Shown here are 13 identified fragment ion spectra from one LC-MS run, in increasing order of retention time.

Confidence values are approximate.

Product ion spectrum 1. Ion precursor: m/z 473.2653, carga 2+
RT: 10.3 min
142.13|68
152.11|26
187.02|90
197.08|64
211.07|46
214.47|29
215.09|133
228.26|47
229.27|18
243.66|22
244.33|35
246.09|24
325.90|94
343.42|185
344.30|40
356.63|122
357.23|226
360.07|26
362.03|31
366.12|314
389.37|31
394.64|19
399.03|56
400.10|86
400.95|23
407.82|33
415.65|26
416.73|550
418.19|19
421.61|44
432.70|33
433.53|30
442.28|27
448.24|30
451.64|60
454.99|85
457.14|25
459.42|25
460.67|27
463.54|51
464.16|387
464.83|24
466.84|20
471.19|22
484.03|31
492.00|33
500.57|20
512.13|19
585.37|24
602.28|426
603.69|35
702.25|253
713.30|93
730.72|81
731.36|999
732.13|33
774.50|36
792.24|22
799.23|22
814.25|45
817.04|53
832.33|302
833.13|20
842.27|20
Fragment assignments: 400.10 [y3], 471.19 [y4], 602.28 [y5], 731.36 [y6], 366.12 [y6²⁺], 832.33 [y7], 416.73 [y7²⁺], 215.09 [b2], 702.25 [b6], 713.30 [y6-H2O], 357.23 [y6-H2O²⁺], 814.25 [y7-H2O], 197.08 [b2-H2O], 457.14 [b4-H2O], 187.02 [a2], 464.16 [precursor-H2O²⁺], 400.95 [y3 iso1], 833.13 [y7 iso1]
Candidate sequences: {"ITEMARPK": 0.99}
Monoisotopic mass: 944.5113 Da
Species: Trichococcus patagoniensis
Precursor neutral mass: 944.516 Da
Residues the ladder does not order: P7-K8

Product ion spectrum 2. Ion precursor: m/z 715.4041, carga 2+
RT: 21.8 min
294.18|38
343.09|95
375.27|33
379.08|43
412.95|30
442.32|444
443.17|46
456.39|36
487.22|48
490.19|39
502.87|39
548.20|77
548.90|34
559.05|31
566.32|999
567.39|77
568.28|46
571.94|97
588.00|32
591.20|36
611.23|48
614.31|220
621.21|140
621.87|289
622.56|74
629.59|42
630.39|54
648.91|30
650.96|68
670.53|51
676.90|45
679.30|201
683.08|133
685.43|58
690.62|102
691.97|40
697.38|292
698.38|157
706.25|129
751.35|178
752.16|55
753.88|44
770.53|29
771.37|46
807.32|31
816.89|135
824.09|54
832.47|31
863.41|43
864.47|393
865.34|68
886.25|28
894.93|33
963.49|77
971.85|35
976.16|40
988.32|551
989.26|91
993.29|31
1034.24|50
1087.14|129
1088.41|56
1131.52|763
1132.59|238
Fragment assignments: 343.09 [y3], 442.32 [y4], 614.31 [y6], 751.35 [y7], 864.47 [y8], 963.49 [y9], 1131.52 [y11], 566.32 [b6], 679.30 [b7], 988.32 [b10], 379.08 [b4-NH3], 548.20 [b6-H2O], 706.25 [precursor-H2O²⁺], 443.17 [y4 iso1], 567.39 [b6 iso1], 752.16 [y7 iso1], 865.34 [y8 iso1], 989.26 [b10 iso1], 1132.59 [y11 iso1]
Candidate sequences: {"GIQPAVLHGDVPAR": 0.99}
Monoisotopic mass: 1428.7837 Da
Species: Trichococcus patagoniensis
Precursor neutral mass: 1428.794 Da
Residues the ladder does not order: G1-Q3, P4-A5, G9-D10, P12-R14

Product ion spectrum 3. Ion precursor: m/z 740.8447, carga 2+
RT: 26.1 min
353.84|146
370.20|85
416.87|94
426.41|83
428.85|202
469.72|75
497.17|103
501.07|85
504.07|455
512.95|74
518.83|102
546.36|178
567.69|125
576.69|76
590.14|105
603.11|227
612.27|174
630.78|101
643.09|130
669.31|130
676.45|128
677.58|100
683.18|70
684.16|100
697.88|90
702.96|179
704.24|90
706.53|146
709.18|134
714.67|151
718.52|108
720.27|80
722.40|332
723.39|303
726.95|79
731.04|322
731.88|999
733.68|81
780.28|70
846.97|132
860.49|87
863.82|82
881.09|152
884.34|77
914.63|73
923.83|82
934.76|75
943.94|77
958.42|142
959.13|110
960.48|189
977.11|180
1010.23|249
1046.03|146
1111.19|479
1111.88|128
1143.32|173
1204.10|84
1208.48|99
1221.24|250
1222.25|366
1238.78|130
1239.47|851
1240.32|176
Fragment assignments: 416.87 [y4], 504.07 [y5], 603.11 [y6], 881.09 [y8], 1010.23 [y9], 1111.19 [y10], 1239.47 [y11], 684.16 [y12²⁺], 370.20 [b3], 977.11 [b8], 731.88 [precursor-H2O²⁺]
Candidate sequences: {"IQQTEDYVSGHFG": 0.99}
Monoisotopic mass: 1479.6630 Da
Species: Trichococcus patagoniensis
Precursor neutral mass: 1479.675 Da
Residues the ladder does not order: D6-Y7, G10-G13

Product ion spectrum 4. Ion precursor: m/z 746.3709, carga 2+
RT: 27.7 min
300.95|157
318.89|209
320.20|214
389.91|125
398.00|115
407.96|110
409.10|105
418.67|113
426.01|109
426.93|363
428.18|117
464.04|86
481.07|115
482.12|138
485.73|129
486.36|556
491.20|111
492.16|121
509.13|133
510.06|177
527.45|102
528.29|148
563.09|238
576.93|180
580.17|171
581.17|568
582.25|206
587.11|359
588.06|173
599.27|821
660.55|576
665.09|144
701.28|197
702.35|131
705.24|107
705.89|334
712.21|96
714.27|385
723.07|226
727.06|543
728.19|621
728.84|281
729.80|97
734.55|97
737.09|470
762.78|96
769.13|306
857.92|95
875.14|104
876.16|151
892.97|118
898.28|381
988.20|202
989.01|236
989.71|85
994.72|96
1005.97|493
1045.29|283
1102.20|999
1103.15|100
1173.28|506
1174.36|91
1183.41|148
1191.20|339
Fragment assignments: 599.27 [y6], 712.21 [y7], 769.13 [y8], 898.28 [y9], 1102.20 [y11], 1173.28 [y12], 587.11 [y12²⁺], 660.55 [y13²⁺], 318.89 [b3], 389.91 [b4], 723.07 [b7], 892.97 [b9], 1191.20 [b12], 581.17 [y6-H2O], 576.93 [b6-NH3], 875.14 [b9-H2O], 876.16 [b9-NH3], 988.20 [b10-H2O], 300.95 [y3 or b3-H2O], 1045.29 [y10 or b11-H2O], 737.09 [precursor-H2O²⁺], 582.25 [y6-H2O iso1], 1103.15 [y11 iso1], 1174.36 [y12 iso1]
Candidate sequences: {"GNFAGM(+15.99)EGLLGQGPK": 0.99}
Monoisotopic mass: 1490.7188 Da
Species: Trichococcus patagoniensis
Precursor neutral mass: 1490.727 Da
Residues the ladder does not order: G1-N2, G5-M6, L10-Q12, G13-K15

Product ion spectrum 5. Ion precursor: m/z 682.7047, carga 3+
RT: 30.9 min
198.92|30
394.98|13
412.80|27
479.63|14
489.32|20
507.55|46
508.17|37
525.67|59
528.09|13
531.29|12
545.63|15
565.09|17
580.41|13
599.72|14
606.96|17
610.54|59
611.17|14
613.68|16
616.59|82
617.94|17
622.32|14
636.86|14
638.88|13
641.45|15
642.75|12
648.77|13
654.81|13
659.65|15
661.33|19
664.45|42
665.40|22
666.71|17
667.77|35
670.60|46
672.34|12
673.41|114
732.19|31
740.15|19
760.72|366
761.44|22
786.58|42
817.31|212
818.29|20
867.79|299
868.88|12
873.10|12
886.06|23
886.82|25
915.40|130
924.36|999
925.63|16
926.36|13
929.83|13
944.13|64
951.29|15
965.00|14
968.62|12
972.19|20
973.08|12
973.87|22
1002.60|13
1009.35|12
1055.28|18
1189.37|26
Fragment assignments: 489.32 [y8²⁺], 610.54 [y10²⁺], 667.77 [y11²⁺], 760.72 [y13²⁺], 817.31 [y14²⁺], 924.36 [y16²⁺], 616.59 [y16³⁺], 973.87 [y17²⁺], 915.40 [y16-H2O²⁺], 867.79 [y15²⁺ or b16-H2O²⁺]
Candidate sequences: {"VVLTIGEDELNNKQAQFK": 0.99}
Monoisotopic mass: 2045.0793 Da
Species: Trichococcus patagoniensis
Precursor neutral mass: 2045.092 Da
Residues the ladder does not order: L3-T4, G6-E7, E9-L10, N11-K18

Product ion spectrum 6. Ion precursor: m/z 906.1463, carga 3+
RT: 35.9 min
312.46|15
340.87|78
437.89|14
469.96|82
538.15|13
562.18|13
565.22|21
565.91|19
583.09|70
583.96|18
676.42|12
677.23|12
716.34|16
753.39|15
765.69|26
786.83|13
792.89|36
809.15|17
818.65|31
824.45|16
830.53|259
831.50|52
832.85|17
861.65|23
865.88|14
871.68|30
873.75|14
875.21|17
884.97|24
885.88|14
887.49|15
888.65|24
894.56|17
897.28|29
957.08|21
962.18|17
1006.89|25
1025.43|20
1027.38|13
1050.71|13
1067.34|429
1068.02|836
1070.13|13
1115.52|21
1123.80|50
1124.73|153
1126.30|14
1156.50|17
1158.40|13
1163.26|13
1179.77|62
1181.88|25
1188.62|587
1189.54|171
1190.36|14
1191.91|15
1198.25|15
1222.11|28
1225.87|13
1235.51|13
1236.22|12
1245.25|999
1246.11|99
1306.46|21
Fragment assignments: 1068.02 [y19²⁺], 1123.80 [y20²⁺], 1188.62 [y21²⁺], 1245.25 [y22²⁺], 830.53 [y22³⁺], 340.87 [b3], 469.96 [b4], 583.09 [b5], 565.22 [b5-H2O], 1306.46 [b12-NH3], 583.96 [b5 iso1]
Candidate sequences: {"NIIEIPLSDAEQEKM(+15.99)DLSANTLKK": 0.90}
Monoisotopic mass: 2715.4001 Da
Species: Trichococcus patagoniensis
Precursor neutral mass: 2715.417 Da
Residues the ladder does not order: N1-I2, P6-K24

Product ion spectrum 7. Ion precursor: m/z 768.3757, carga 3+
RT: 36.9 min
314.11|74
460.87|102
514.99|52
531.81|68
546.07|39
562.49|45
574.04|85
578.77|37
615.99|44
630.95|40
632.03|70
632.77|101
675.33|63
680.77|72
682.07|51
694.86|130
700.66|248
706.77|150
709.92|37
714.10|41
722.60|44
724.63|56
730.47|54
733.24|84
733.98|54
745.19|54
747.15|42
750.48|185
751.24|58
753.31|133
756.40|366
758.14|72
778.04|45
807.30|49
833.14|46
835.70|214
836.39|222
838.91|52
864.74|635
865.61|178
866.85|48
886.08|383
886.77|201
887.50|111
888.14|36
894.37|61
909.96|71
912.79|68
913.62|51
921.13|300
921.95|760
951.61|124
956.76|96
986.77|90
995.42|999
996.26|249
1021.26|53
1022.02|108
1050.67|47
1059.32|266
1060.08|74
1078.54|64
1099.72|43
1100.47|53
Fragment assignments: 836.39 [y15²⁺], 886.08 [y16²⁺], 921.95 [y17²⁺], 995.42 [y18²⁺], 1059.32 [y19²⁺], 706.77 [y19³⁺], 314.11 [b3], 531.81 [b10²⁺], 675.33 [b13²⁺]
Candidate sequences: {"NAQFATGC(+57.02)VIEGTVEDSVIHR": 0.90}
Monoisotopic mass: 2302.1012 Da
Species: Trichococcus patagoniensis
Precursor neutral mass: 2302.105 Da
Residues the ladder does not order: N1-A2, G7-I10, E11-T13, V14-R21

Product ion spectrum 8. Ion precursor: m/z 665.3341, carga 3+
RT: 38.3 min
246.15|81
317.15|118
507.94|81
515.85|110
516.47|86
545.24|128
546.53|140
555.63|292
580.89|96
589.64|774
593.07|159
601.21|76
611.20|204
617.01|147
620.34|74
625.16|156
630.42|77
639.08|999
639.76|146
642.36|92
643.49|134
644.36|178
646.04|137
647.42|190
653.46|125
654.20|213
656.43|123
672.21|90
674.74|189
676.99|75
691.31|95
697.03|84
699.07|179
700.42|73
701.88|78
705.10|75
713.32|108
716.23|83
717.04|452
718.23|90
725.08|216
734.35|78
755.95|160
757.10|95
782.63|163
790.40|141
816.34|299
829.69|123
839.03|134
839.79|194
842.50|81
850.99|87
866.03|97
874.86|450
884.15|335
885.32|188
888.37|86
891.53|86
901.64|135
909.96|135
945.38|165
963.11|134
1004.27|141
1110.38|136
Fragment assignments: 317.15 [y3], 545.24 [y5], 646.04 [y6], 717.04 [y7], 816.34 [y8], 963.11 [y9], 1110.38 [y10], 555.63 [y10²⁺], 593.07 [b5], 755.95 [b6], 884.15 [b7], 589.64 [b9²⁺], 639.08 [b10²⁺], 674.74 [b11²⁺], 725.08 [b12²⁺], 782.63 [b13²⁺], 839.03 [b14²⁺], 874.86 [b15²⁺], 716.23 [b12-H2O²⁺], 718.23 [y7 iso1], 757.10 [b6 iso1], 885.32 [b7 iso1]
Candidate sequences: {"VHNLEYQFM(+15.99)VATDLAAR": 0.99}
Monoisotopic mass: 1992.9727 Da
Species: Trichococcus patagoniensis
Precursor neutral mass: 1992.980 Da
Residues the ladder does not order: V1-E5, A16-R17

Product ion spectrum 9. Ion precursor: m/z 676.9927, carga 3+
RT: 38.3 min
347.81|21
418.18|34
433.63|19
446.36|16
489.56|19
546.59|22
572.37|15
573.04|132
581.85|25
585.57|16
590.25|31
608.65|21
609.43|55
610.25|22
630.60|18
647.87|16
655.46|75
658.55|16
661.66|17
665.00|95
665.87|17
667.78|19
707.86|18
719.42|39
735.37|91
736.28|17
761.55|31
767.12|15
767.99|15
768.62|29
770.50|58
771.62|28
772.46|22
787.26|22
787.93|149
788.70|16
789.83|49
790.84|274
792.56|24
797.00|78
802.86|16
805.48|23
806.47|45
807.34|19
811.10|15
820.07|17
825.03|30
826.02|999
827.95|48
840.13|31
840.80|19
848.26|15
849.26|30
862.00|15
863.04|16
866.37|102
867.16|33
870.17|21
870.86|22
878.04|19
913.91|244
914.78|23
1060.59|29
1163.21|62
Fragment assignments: 418.18 [y3], 590.25 [y5], 719.42 [y6], 866.37 [y7], 665.00 [y11²⁺], 806.47 [b15²⁺], 870.86 [b16²⁺], 735.37 [y13-H2O²⁺], 913.91 [y16-H2O²⁺]
Candidate sequences: {"LAELDSAYQTAFETAENR": 0.90}
Monoisotopic mass: 2027.9436 Da
Species: Trichococcus patagoniensis
Precursor neutral mass: 2027.956 Da
Residues the ladder does not order: L1-A7, Y8-A11, T14-A15, N17-R18

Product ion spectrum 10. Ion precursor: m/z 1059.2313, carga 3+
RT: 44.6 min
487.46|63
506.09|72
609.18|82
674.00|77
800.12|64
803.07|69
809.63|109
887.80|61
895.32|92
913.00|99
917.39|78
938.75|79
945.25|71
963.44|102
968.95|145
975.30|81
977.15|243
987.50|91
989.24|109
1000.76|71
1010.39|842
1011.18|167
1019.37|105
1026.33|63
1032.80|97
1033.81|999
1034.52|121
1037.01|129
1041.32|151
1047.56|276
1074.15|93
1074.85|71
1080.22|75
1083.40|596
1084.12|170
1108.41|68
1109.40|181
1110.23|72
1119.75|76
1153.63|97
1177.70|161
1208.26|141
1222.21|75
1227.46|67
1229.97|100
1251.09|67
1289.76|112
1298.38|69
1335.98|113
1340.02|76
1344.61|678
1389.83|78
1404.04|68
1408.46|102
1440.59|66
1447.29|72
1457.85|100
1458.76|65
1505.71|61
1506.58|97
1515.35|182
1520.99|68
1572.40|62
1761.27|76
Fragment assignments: 1010.39 [y9], 1109.40 [y10], 975.30 [y17²⁺], 1026.33 [y27³⁺], 1227.46 [b11], 1505.71 [b13], 1033.81 [b18²⁺], 1083.40 [b19²⁺], 1344.61 [b24²⁺], 1515.35 [b27²⁺], 1335.98 [b24-H2O²⁺], 968.95 [b17-NH3²⁺ or b17-H2O²⁺], 1110.23 [y10 iso1]
Candidate sequences: {"VSALLDKEEIEYDIYDGIVPNPTIQNVK": 0.90}
Monoisotopic mass: 3174.6336 Da
Species: Trichococcus patagoniensis
Precursor neutral mass: 3174.672 Da
Residues the ladder does not order: S2-E11, Y12-D13, I14-I18, P20-I24, Q25-V27

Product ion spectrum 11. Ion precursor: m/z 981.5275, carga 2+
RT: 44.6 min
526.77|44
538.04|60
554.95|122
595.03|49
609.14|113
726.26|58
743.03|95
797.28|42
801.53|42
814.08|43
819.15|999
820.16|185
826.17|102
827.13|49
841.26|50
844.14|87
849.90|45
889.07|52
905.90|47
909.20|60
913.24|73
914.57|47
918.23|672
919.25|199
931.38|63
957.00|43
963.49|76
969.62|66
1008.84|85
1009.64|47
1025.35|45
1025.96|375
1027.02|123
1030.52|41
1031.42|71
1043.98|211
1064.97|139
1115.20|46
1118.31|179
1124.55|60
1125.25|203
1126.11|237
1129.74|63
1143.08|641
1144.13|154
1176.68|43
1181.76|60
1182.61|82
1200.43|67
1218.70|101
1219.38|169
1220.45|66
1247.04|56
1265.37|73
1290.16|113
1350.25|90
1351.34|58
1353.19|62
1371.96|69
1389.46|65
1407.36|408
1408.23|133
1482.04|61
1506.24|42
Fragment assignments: 609.14 [y5], 819.15 [y7], 918.23 [y8], 1031.42 [y9], 1118.31 [y10], 1219.38 [y11], 1350.25 [y12], 1407.36 [y13], 554.95 [b5], 743.03 [b7], 844.14 [b8], 931.38 [b9], 1389.46 [y13-H2O], 538.04 [b5-NH3], 595.03 [b6-NH3], 726.26 [b7-NH3], 826.17 [b8-H2O], 913.24 [b9-H2O], 1125.25 [b11-H2O], 820.16 [y7 iso1], 919.25 [y8 iso1], 1220.45 [y11 iso1], 1351.34 [y12 iso1], 1408.23 [y13 iso1]
Candidate sequences: {"VLENVGMTSIVPIEFEGK": 0.90}
Monoisotopic mass: 1961.0180 Da
Species: Trichococcus patagoniensis
Precursor neutral mass: 1961.040 Da
Residues the ladder does not order: V1-V5, P12-I13, E14-K18

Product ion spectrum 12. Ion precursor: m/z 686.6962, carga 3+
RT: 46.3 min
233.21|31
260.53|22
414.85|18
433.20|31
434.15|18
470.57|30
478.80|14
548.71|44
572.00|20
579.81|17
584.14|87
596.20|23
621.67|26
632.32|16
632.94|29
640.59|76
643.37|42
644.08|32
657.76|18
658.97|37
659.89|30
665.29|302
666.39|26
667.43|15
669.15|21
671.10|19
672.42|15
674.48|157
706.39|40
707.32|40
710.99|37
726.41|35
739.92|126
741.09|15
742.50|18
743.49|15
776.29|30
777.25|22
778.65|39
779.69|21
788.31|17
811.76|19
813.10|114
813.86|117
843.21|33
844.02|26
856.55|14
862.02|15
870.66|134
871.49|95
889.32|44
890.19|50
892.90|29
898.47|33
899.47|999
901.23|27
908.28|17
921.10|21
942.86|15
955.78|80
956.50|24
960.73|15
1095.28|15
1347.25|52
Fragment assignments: 674.48 [y12²⁺], 739.92 [y13²⁺], 813.86 [y14²⁺], 870.66 [y15²⁺], 899.47 [y16²⁺], 955.78 [y17²⁺], 433.20 [b4], 665.29 [y12-H2O²⁺], 233.21 [a2]
Candidate sequences: {"M(+15.99)LGDFMPIYDATVVTKLK": 0.99}
Monoisotopic mass: 2057.0577 Da
Species: Trichococcus patagoniensis
Precursor neutral mass: 2057.067 Da
Residues the ladder does not order: P7-K18

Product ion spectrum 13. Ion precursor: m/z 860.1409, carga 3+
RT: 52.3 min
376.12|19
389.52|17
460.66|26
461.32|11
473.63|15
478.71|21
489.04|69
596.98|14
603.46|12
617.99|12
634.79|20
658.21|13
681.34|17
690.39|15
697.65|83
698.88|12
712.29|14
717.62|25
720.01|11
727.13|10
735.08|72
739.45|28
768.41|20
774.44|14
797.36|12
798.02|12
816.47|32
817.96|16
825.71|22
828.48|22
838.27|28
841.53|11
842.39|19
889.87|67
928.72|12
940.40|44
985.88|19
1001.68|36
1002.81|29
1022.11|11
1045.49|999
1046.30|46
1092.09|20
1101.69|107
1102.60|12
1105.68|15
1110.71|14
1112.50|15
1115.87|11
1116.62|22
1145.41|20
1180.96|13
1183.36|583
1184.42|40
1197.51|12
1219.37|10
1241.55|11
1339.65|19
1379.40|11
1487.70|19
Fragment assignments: 889.87 [y17²⁺], 940.40 [y18²⁺], 1045.49 [y20²⁺], 697.65 [y20³⁺], 1101.69 [y21²⁺], 735.08 [y21³⁺], 1183.36 [y22²⁺]
Candidate sequences: {"LVYLPLTADGFVDVEKSAEVITAK": 0.90}
Monoisotopic mass: 2577.3942 Da
Species: Trichococcus patagoniensis
Precursor neutral mass: 2577.401 Da
Residues the ladder does not order: L1-V2, P5-L6, A8-K24

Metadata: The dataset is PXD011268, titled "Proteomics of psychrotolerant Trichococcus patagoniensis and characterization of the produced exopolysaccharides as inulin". The sample was obtained from Trichococcus patagoniensis. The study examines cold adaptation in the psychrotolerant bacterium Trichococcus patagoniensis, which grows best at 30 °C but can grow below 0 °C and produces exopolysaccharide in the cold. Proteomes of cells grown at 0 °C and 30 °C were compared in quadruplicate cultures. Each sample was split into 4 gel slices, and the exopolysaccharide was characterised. Sample details: strain: DSM 18806T; material: cells; treatment: growth at 0 °C; extract: French press lysate, in-gel tryptic digest; fraction: gel slice c. Enzyme used for proteolysis: trypsin. Peptides were fragmented with CID and the spectra were recorded on LTQ Orbitrap. Low-resolution MS/MS; allow 0.5 m/z on fragment masses.